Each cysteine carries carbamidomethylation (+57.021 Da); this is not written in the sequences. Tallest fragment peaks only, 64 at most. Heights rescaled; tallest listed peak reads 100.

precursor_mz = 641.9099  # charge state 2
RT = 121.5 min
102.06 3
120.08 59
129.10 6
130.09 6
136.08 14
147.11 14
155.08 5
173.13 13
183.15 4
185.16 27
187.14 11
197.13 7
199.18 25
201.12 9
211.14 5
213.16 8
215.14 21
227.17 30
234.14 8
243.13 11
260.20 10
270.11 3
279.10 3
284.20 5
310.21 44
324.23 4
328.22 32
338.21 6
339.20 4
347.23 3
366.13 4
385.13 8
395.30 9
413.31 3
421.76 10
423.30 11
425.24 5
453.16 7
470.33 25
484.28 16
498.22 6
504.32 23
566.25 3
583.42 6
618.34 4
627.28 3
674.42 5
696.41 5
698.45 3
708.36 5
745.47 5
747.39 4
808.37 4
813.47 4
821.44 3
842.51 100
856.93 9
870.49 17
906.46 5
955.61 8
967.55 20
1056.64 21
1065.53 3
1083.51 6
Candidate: ILTIPAGLPFLK, 99%
Modifications: none
Molecular formula: C64H107N13O14
Theoretical neutral mass: 1281.8060 Da
Mass error: -0.6 ppm
Explained intensity: 59%
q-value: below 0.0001
Observed mass: 1281.805 Da
Order not fixed by the main ion series: P5-A6, G7-L8, P9-F10
Fragment assignments: immonium F = 120.08, y1-H2O = 129.10, y1-NH3 = 130.09, y1 = 147.11, internal-IP-CO = 183.15, internal-LT-CO = 187.14, internal-LT-H2O = 197.13, a2 = 199.18, internal-IP = 211.14, internal-LT = 215.14, b2 = 227.17, y2 = 260.20, b3-H2O = 310.21, b3 = 328.22, internal-IPAG = 339.20, y8++ = 421.76, b4-H2O = 423.30, y4 = 504.32, y6 = 674.42, y8 = 842.51, y9 = 955.61, y10 = 1056.64
Probably mixed in: ELLSSYDFPGDDIPIIK (3+), giving b2 = 243.13, y4 = 470.33, y5 = 583.42, y6 = 698.45, b7 = 808.37, y7 = 813.47, y8 = 870.49, y9 = 967.55

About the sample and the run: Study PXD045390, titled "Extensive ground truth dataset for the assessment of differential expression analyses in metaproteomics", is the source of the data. Protease for the digest: trypsin. Acquisition: HCD on Orbitrap Exploris 480.